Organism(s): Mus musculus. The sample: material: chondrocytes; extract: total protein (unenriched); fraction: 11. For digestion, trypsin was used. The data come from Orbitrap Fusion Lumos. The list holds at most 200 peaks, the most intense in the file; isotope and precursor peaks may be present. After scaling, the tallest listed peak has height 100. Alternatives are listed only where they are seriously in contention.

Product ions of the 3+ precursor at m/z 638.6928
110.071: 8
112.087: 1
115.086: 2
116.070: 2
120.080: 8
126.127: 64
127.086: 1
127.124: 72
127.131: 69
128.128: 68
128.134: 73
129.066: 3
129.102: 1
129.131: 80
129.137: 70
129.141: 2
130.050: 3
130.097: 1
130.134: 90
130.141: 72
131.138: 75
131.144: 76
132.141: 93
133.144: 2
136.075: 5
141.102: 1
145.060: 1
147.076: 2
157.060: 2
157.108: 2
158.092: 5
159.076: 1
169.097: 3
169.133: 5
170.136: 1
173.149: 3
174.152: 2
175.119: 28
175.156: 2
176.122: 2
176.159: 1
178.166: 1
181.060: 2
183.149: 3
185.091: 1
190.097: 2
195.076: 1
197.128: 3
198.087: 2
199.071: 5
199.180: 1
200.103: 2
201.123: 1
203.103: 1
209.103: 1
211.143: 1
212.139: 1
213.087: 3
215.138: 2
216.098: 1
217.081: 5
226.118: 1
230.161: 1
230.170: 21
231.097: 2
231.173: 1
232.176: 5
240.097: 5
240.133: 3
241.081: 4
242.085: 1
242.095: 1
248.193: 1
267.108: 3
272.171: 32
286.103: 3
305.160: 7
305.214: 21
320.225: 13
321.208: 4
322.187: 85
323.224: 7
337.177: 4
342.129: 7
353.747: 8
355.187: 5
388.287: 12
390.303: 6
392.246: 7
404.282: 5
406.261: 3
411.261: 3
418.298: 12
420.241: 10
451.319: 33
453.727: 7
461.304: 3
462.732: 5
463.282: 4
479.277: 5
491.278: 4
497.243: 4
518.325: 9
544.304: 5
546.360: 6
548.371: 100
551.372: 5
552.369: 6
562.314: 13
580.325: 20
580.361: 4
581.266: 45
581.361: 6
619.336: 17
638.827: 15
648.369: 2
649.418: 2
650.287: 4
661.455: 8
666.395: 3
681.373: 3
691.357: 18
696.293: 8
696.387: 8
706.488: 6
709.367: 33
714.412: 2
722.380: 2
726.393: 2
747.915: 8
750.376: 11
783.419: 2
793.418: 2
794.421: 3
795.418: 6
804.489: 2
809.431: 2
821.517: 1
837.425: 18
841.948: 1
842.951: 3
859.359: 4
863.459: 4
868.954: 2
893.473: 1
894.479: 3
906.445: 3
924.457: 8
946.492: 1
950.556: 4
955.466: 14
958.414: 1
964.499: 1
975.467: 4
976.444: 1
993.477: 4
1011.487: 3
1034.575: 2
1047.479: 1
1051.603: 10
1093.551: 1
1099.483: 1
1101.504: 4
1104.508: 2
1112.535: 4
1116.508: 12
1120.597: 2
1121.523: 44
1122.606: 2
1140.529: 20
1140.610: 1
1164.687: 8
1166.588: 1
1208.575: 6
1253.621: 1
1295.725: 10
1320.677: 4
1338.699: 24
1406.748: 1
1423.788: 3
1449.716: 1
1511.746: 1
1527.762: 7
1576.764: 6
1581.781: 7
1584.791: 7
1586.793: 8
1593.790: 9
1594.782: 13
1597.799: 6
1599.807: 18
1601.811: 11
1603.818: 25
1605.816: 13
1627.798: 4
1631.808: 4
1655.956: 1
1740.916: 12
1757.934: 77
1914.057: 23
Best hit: (tmtpro)-DAQMLTEDVK(tmtpro)R
Confidence: good
Next best: n/a
Molecular formula: C69[13C]14H142N18[15N]4O26S
Precursor mass error: +1.5 ppm
Intensity explained: 49%
Cleavages seen: 9 of 10
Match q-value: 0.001
Order not fixed by the main ion series: V9-K10
Fragment matches:
112.09 imm(R-NH3)
126.13 reporter ion
127.12 reporter ion
127.13 reporter ion
128.13 reporter ion
128.13 reporter ion
129.13 reporter ion
129.14 reporter ion
129.14 reporter ion
130.13 reporter ion
130.14 reporter ion
131.14 reporter ion
131.14 reporter ion
132.14 reporter ion
133.14 reporter ion
157.11 y1-H2O
158.09 y1-NH3
175.12 y1
176.12 y1 isotope
305.21 intact tag
353.75 y3²⁺
392.25 a1
411.26 y4²⁺
420.24 b1
463.28 a2
491.28 b2
619.34 b3
648.37 y8²⁺
706.49 y3
722.38 a4
747.92 y10²⁺
750.38 b4
804.49 y4-NH3
821.52 y4
863.46 b5
946.49 b6-H2O
950.56 y5
964.50 b6
1034.58 y6-NH3
1051.60 y6
1093.55 b7
1164.69 y7
1208.58 b8
1295.73 y8
1406.75 y9-NH3
1423.79 y9
1914.06 precursor
Likely also present: (tmtpro)-SSTEQSSEILPK(tmtpro), 3+, precursor 638.69. Ions: y1 451.32, b2 479.28, y2 548.37, b3 580.33, y3 661.46, b4 709.37, b5 837.43, b6 924.46, b7 1011.49, b8 1140.53, b9 1253.62